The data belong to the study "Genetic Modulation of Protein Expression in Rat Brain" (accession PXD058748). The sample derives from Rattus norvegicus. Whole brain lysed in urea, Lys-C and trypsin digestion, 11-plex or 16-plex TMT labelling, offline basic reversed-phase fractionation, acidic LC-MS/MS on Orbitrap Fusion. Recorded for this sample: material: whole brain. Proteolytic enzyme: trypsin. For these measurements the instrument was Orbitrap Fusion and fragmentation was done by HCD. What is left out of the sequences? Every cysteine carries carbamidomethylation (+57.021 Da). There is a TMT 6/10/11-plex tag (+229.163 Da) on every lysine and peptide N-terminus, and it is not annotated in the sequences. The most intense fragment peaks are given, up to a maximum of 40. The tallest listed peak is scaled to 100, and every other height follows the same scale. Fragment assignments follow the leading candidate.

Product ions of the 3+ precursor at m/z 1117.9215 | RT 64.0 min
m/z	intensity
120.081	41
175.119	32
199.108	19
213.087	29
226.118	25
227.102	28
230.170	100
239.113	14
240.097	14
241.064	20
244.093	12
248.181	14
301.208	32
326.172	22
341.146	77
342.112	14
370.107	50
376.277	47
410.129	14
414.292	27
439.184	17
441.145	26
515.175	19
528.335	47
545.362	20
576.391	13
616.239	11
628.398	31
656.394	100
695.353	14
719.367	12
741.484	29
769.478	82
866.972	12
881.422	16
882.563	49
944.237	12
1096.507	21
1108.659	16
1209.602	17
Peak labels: [(175.12, "y1 +R"), (695.35, "y5"), (881.42, "y7 +GE"), (1096.51, "y9 +NT"), (1209.60, "y10 +L"), (301.21, "b1 +A"), (414.29, "b2 +L"), (528.34, "b3 +N"), (656.39, "b4 +Q"), (769.48, "b5 +L"), (882.56, "b6 +L"), (1108.66, "b8 +PE"), (628.40, "a4"), (741.48, "a5"), (199.11, "internal PE-CO"), (213.09, "internal PD"), (226.12, "internal PQ"), (227.10, "internal PE"), (244.09, "internal QD"), (326.17, "internal PDL"), (341.15, "internal PQD"), (439.18, "internal PEPD"), (120.08, "immonium F"), (230.17, "whole tag")]
Assignment: ALNQLLPEPDLPQDLQQLNTGEMEIFR [probable, 90%]
Elemental formula: C145[13C]4H240N37[15N]O47S; Intensity explained: 74%; Bonds covered: 12 of 26; Species: Rattus norvegicus; Precursor neutral mass: 3350.743 Da